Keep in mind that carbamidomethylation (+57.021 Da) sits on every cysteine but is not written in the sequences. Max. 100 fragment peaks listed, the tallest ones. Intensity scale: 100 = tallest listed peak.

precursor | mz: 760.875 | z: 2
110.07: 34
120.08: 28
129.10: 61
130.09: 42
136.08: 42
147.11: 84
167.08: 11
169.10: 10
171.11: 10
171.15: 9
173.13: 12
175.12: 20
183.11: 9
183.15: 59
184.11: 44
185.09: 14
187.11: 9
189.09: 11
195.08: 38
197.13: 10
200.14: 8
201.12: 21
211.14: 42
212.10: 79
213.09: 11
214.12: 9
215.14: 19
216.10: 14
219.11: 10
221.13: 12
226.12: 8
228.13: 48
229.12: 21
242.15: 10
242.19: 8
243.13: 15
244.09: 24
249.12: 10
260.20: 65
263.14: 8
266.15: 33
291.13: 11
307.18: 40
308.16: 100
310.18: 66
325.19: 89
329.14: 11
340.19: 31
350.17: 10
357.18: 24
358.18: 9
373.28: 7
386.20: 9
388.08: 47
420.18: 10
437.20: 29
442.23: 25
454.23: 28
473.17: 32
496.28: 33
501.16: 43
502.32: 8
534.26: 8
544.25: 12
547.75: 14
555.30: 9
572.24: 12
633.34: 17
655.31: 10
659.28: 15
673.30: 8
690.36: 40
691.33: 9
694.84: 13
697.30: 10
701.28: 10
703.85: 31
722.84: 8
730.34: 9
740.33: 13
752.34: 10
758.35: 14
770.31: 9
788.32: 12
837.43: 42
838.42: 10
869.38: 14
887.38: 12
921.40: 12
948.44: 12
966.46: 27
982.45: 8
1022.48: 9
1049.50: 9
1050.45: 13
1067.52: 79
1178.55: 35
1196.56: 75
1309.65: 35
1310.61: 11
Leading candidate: NPLETEFGHSVYK 0.99
PTMs: none | Molecular formula: C69H101N17O22 | Protein match: DNA replication licensing factor MCM3 (mcm-3, Q9XVR7) | Taxon: Caenorhabditis elegans | Observed mass: 1519.735 Da | Order not shown by the fragments: S10-V11
Fragment annotation: Imm-H = 110.07 | Imm-F = 120.08 | y1-H2O = 129.10 | y1-NH3 = 130.09 | Imm-Y = 136.08 | y1 = 147.11 | SV-H2O internal = 169.10 | PL-CO internal = 183.15 | a2 = 184.11 | SV internal = 187.11 | b2-NH3 = 195.08 | PL internal = 211.14 | b2 = 212.10 | LE-CO internal = 215.14 | LE internal = 243.13 | VY internal = 263.14 | b3-H2O = 307.18 | b3-NH3 = 308.16 | y2 = 310.18 | b3 = 325.19 | PLE internal = 340.19 | SVY internal = 350.17 | b4-NH3 = 437.20 | b4 = 454.23 | y4 = 496.28 | y9 2+ = 534.26 | b10-H2O 2+ = 547.75 | y5 = 633.34 | y6 = 690.36 | y12 2+ = 703.85 | y7 = 837.43 | y8 = 966.46 | y9-H2O = 1049.50 | y9 = 1067.52 | y10-H2O = 1178.55 | y10 = 1196.56 | y11 = 1309.65

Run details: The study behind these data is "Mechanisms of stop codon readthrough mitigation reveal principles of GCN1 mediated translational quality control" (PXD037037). The study covers Caenorhabditis elegans and Homo sapiens. The peptides come from proteins digested with trypsin. Acquired on Q Exactive HF with HCD.